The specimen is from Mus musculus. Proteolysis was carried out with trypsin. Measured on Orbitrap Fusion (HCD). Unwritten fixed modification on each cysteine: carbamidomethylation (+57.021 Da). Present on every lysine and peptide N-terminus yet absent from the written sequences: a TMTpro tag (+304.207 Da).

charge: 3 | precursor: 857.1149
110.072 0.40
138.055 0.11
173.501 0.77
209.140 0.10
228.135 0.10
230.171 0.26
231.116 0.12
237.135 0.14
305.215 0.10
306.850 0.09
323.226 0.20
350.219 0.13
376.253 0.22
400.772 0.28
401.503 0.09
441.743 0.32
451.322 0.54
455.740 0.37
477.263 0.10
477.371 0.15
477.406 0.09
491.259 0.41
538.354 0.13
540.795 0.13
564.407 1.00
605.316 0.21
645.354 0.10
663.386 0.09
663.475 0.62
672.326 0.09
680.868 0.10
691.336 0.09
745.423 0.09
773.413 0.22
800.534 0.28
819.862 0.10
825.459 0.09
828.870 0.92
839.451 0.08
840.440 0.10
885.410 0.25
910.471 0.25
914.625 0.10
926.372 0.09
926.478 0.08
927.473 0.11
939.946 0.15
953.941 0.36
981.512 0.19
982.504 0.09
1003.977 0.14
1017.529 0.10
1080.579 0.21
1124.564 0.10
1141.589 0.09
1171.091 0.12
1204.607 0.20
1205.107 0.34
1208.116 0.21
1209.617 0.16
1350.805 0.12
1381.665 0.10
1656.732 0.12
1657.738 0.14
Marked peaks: y1 451.322; y2 564.407; y3 663.475; y4 800.534; y4++ 400.772; y9++ 680.868; b3 645.354; b4 773.413; b5 910.471; b5++ 455.740; b6 981.512; b6++ 491.259; b7 1080.579; b7++ 540.795; b8 1209.617; b8++ 605.316; b10 1381.665; b10++ 691.336; b12 1656.732; b12++ 828.870; b13++ 885.410; b14++ 953.941; b12-H2O++ 819.862; a4 745.423; internal-HV-CO 209.140; internal-HV 237.135; internal-IHV 350.219; imm. H 110.072; cleaved tag 305.215; b12 13C 1657.738
Best hit: Q(-nh3)QTQHAVEGDCDIHVLK [0.30]; alternatively QQ(-nh3)TQHAVEGDCDIHVLK [0.30]; alternatively QQTQ(-nh3)HAVEGDCDIHVLK [0.10]